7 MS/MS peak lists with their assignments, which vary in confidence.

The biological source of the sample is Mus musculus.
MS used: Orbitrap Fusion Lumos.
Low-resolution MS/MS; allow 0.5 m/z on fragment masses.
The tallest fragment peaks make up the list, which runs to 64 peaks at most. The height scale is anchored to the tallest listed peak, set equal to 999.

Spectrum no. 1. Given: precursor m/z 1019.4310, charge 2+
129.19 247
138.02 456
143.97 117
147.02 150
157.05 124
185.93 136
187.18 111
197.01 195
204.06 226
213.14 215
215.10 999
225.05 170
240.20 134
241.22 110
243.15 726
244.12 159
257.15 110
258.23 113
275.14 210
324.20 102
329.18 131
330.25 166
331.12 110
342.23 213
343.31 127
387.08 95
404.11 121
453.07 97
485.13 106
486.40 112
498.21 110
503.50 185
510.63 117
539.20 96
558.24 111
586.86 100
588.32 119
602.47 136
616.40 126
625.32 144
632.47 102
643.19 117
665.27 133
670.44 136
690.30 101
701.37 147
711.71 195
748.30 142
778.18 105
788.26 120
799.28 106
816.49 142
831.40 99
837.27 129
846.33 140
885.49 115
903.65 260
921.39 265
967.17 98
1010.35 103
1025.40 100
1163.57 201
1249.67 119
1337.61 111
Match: no confident match

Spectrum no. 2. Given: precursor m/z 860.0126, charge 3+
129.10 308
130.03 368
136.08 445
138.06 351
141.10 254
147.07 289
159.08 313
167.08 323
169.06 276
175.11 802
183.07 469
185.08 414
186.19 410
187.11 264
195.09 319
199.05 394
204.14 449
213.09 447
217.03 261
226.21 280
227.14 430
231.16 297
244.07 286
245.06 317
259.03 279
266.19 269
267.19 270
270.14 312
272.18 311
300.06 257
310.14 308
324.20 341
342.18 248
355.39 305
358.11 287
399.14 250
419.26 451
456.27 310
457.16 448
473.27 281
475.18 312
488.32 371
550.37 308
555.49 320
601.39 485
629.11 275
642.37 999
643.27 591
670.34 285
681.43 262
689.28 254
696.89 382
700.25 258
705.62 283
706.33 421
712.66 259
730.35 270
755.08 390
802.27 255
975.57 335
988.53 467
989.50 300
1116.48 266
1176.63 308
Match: no reliable match

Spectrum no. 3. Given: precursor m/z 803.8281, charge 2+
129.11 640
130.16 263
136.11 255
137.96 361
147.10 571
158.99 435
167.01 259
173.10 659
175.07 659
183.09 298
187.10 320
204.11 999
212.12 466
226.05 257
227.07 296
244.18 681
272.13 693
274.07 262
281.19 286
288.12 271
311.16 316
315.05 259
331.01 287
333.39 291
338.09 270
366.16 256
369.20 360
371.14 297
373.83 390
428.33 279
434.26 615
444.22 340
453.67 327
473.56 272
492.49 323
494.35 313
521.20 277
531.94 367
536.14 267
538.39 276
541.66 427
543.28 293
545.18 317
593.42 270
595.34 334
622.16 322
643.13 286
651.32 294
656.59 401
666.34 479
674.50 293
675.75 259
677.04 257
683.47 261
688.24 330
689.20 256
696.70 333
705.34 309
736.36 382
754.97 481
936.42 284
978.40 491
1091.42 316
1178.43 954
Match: ASATSLS(+79.97)GSDSETEGK, probability 0.35; ASATSLSGSDS(+79.97)ETEGK, probability 0.35; ASATSLSGS(+79.97)DSETEGK, probability 0.25
Too few site-determining ions to place the modification firmly.
Fragment annotation for the first candidate: 129.11 = y_1-H2O | 147.10 = y_1 | 158.99 = b_2 | 204.11 = y_2 | 212.12 = b_3-H2O | 315.05 = y_3-H2O | 331.01 = b_4 | 333.39 = y_3 | 434.26 = y_4 | 595.34 = y_11++ | 675.75 = y_14-H3PO4++ | 754.97 = prec-H3PO4++ | 978.40 = y_10-H3PO4 | 1091.42 = y_11-H3PO4 | 1178.43 = y_12-H3PO4

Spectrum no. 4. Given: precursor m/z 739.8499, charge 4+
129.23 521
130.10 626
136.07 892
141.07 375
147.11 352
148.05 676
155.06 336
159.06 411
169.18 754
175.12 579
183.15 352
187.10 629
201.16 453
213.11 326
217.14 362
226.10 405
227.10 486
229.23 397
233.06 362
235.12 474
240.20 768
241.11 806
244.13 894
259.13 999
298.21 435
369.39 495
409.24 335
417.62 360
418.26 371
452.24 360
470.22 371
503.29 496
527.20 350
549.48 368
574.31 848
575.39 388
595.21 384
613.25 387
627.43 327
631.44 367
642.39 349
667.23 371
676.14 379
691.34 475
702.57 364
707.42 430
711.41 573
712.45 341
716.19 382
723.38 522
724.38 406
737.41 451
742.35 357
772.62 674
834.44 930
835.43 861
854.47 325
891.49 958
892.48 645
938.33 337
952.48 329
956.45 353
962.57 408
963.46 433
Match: unidentified

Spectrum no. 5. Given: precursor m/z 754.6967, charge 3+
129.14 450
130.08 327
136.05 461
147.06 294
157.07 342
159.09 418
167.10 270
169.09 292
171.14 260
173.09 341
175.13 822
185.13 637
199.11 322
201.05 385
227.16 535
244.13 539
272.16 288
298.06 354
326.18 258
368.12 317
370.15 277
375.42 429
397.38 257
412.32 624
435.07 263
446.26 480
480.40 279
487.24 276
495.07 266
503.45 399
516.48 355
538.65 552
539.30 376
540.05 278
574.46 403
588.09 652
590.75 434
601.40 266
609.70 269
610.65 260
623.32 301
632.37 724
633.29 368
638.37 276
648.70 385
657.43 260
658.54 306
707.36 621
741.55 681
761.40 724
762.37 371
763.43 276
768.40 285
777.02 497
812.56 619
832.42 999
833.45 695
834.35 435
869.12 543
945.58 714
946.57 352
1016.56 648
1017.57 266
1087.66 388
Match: SRPAPES(+79.97)PSNAAALAEWASIR with an M+1 precursor, probability 0.90; SRPAPESPS(+79.97)NAAALAEWASIR with an M+1 precursor, probability 0.05
Too few site-determining ions to place the modification firmly.
Mods: phosphorylation on S7; Explained intensity: 48%; Backbone bonds with an ion: 13 of 20
Fragment annotation for the first candidate: 157.07 = y_1-H2O | 159.09 = immonium W | 171.14 = b_3++ | 175.13 = y_1 | 244.13 = b_2 | 412.32 = b_4 | 446.26 = y_4 | 495.07 = b_9++ | 503.45 = b_10-H3PO4++ | 574.46 = b_12-H3PO4++ | 588.09 = b_11++ | 609.70 = b_13-H3PO4++ | 623.32 = b_12++ | 632.37 = y_5 | 633.29 = y_5 isotope | 638.37 = b_6 | 707.36 = b_7-H3PO4 | 761.40 = y_6 | 762.37 = y_6 isotope | 812.56 = y_15++ | 832.42 = y_7 | 945.58 = y_8 | 946.57 = y_8 isotope | 1016.56 = y_9 | 1017.57 = y_9 isotope | 1087.66 = y_20++ or y_10

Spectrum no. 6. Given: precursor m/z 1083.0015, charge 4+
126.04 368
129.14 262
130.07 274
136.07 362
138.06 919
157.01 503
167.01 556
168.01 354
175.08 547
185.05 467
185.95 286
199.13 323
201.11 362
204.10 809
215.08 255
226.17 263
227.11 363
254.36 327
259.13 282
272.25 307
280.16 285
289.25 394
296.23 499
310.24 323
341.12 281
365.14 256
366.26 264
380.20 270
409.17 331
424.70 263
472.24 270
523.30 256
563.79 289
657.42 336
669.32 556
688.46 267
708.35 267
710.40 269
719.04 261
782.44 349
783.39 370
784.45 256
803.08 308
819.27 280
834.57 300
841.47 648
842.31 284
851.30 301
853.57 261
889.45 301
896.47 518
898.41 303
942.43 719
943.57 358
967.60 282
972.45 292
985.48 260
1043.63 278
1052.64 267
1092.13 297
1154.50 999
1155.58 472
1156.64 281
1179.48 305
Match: no peptide assigned

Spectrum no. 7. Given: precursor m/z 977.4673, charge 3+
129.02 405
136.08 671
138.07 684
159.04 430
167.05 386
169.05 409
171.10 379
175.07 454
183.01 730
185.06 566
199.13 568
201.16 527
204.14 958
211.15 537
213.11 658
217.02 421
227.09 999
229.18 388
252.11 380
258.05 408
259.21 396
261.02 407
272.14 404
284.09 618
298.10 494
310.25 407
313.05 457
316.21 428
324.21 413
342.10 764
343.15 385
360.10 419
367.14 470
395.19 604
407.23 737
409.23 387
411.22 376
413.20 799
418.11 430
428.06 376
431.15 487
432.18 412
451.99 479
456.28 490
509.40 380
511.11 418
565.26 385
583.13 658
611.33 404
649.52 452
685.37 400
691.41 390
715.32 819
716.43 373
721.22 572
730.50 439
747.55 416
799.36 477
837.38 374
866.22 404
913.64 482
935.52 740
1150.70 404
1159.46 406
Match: unassigned